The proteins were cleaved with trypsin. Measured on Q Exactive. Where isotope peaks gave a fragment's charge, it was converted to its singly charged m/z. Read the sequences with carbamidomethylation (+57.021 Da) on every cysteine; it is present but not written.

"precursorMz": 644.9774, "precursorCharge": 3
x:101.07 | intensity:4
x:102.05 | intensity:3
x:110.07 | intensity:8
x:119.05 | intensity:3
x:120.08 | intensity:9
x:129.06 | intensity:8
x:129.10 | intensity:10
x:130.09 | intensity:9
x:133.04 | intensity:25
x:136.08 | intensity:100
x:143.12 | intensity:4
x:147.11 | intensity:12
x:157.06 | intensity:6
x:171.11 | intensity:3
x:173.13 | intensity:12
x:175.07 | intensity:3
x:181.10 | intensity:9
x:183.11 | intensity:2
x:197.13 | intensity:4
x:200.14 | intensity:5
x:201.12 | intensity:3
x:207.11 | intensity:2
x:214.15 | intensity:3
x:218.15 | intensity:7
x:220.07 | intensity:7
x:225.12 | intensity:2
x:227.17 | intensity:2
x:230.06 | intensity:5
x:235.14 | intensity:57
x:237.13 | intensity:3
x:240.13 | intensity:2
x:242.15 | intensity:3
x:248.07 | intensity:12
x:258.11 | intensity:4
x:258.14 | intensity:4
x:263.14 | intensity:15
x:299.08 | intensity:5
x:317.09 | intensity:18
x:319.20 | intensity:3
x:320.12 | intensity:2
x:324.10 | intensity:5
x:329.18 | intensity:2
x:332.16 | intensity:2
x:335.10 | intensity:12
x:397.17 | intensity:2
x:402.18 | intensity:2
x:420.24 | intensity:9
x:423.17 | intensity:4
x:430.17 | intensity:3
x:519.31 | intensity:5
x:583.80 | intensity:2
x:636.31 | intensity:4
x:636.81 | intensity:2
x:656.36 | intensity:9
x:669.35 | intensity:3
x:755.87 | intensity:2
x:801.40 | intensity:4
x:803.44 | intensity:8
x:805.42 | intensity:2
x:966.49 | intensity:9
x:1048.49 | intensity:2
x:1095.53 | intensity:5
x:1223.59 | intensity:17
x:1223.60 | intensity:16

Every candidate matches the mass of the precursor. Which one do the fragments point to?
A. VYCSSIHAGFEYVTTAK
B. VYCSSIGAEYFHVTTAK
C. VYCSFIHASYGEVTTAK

The peptide is VYCSSIGAEYFHVTTAK (B).

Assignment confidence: 0.99
Fragment annotation: internal GA-CO at 101.07, Imm-E at 102.05, Imm-H at 110.07, Imm-F at 120.08, internal GA at 129.06, y_1-H2O at 129.10, y_1-NH3 at 130.09, Imm-C(cam) at 133.04, Imm-Y at 136.08, internal IG-CO at 143.12, y_1 at 147.11, internal SS-H2O at 157.06, internal IG at 171.11, internal SS at 175.07, y_2-H2O at 200.14, y_2-NH3 at 201.12, y_2 at 218.15, internal CS-CO at 220.07, internal CS-H2O at 230.06, a_2 at 235.14, internal HV at 237.13, internal SIG-H2O at 240.13, internal IGA at 242.15, internal CS at 248.07, internal GAE at 258.11, internal SIG at 258.14, b_2 at 263.14, internal CSS-H2O at 317.09, y_3 at 319.20, internal YC at 324.10, internal SIGA at 329.18, internal CSS at 335.10, y_4 at 420.24, b_3 at 423.17, y_5 at 519.31, y_10 2+ at 583.80, y_6 at 656.36, y_14 2+ at 755.87, y_7 at 803.44, y_8 at 966.49, y_9 at 1095.53, y_11 at 1223.60